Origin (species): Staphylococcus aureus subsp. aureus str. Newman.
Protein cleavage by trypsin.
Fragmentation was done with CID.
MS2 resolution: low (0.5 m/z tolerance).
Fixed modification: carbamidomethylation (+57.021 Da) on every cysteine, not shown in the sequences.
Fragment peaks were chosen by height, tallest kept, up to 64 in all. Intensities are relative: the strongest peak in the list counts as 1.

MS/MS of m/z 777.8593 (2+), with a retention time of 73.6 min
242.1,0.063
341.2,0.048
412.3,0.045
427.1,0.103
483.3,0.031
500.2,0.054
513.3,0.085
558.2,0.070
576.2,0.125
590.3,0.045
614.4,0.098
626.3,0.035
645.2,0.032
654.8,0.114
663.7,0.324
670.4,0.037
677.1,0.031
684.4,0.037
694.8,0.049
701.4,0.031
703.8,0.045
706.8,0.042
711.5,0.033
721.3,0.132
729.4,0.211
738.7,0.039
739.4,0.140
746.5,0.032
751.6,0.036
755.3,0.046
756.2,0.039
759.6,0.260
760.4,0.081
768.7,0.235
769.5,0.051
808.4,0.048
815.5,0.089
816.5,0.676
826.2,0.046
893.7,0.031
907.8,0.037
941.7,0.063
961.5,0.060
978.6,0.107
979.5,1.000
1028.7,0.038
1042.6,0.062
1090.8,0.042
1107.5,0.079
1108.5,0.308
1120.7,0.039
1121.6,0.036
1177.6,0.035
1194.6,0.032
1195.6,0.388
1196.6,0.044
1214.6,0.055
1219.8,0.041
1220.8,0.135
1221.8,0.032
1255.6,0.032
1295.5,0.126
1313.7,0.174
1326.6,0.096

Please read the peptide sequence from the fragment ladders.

For the precursor at m/z 777.8593 in charge state 2+, the neutral mass is 1553.704 Da.

y series, C-terminal residue first, counted from water plus a proton (19.018):
y ion 242.1: +223.1 = a gap, not read here
y ion 341.2: +99.1 = V
y ion 412.3: +71.1 = A
y ion 513.3: +101.0 = T
y ion 614.4: +101.1 = T
y ion 729.4: +115.0 = D
y ion 816.5: +87.1 = S
y ion 979.5: +163.0 = Y
y ion 1108.5: +129.0 = E
y ion 1195.6: +87.1 = S
y ion 1326.6: +131.0 = M
MH+ - last y ion: 228.1 = a gap consistent with D + L/I, or E + V, or M + P, or N + N

From a start of one proton (1.007), the b ions read from the N-terminal end:
b ion 576.2: +575.2 = a gap, not read here
b ion 739.4: +163.2 = Y
b ion 826.2: +86.8 = S
b ion 1214.6: +388.4 = a gap, not read here
b ion 1313.7: +99.1 = V
Last b ion to whole peptide (MH+, less water): 223.0 = a gap, not read here

Reading, N- to C-terminus: [gap 228.1]MSEYSDTTAV[gap 223.1] (unresolved stretches are given as masses).

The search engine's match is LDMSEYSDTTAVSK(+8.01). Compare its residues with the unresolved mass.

228.1 Da is LD, whose residues add up to 228.111.
223.1 Da is SK(+8.01), whose residues add up to 223.141.
Its calculated mass is 1553.701 Da, and the precursor gives 1553.704.

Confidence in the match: confident, 99%
Peak assignments: y2 at 242.1, y3 at 341.2, y4 at 412.3, y5 at 513.3, y6 at 614.4, y7 at 729.4, y8 at 816.5, y9 at 979.5, y10 at 1108.5, y11 at 1195.6, y12 at 1326.6, y12^2+ at 663.7, b5 at 576.2, b6 at 739.4, b7 at 826.2, b11 at 1214.6, b12 at 1313.7, y9-18 at 961.5, y11-18 at 1177.6, y12-18^2+ at 654.8, b5-18 at 558.2, b6-18 at 721.3, b7-18 at 808.4, b12-18 at 1295.5, parent-18^2+ at 768.7